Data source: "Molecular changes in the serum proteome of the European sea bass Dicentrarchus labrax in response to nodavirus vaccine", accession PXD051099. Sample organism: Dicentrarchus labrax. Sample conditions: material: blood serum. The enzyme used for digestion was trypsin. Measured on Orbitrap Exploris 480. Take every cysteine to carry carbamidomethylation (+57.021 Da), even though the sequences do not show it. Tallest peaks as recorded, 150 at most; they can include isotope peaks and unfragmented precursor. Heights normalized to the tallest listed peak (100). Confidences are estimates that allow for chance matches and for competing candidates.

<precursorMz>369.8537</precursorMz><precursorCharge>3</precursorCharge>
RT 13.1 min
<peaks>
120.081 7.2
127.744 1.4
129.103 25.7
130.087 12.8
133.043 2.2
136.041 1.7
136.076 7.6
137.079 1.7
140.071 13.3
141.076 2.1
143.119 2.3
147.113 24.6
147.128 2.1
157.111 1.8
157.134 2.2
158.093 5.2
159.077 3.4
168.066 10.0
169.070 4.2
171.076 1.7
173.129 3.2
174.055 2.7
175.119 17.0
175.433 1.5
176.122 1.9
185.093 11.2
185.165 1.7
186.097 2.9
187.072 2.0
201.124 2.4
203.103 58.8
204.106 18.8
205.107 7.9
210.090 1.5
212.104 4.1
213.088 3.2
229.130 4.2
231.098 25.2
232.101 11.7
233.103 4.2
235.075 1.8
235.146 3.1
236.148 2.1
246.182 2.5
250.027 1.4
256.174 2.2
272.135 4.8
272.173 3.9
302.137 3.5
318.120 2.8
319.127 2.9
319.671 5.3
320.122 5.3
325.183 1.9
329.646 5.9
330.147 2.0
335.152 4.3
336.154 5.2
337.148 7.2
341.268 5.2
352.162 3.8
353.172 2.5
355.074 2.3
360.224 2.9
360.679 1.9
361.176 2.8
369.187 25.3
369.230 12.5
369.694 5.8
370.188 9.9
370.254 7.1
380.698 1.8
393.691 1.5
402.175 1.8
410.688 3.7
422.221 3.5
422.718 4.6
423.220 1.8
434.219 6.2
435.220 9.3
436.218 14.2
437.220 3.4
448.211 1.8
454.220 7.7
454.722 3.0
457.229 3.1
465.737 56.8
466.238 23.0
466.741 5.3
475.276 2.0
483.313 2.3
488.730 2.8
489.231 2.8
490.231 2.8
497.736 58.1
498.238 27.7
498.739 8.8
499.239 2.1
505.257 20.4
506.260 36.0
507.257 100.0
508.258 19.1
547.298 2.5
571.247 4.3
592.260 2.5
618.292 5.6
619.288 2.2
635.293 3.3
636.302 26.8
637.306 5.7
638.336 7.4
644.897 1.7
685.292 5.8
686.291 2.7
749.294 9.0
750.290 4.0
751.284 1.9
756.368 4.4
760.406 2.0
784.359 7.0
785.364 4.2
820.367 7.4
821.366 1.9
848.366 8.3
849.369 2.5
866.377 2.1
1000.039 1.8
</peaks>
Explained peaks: 497.736 = y8++ | 465.737 = y8-CH4SO++ | 498.238 = y8++ isotope | 129.103 = y1-H2O+ | 147.113 = y1+ | 466.238 = y8-CH4SO++ isotope | 130.087 = y1-NH3+ | 498.739 = y8++ 2nd isotope | 454.220 = y7++ | 466.741 = y8-CH4SO++ 2nd isotope | 422.221 = y7-CH4SO++ | 173.129 = a2+ | 454.722 = y7++ isotope | 360.224 = y3+ | 488.730 = y8-H2O++ | 489.231 = y8-H2O++ isotope | 246.182 = y2+ | 201.124 = b2+ | 499.239 = y8++ 3rd isotope | 380.698 = y6++
Rank 1: ISM[Oxidation]ERDNVK
Chance of being right: 0.99
Could also be: nothing close
Mods: oxidation on M3
Elemental formula: C44H78N14O17S
Theoretical neutral mass: 1106.5390 Da
Cleavages seen: 6 of 8
Taxon: Dicentrarchus labrax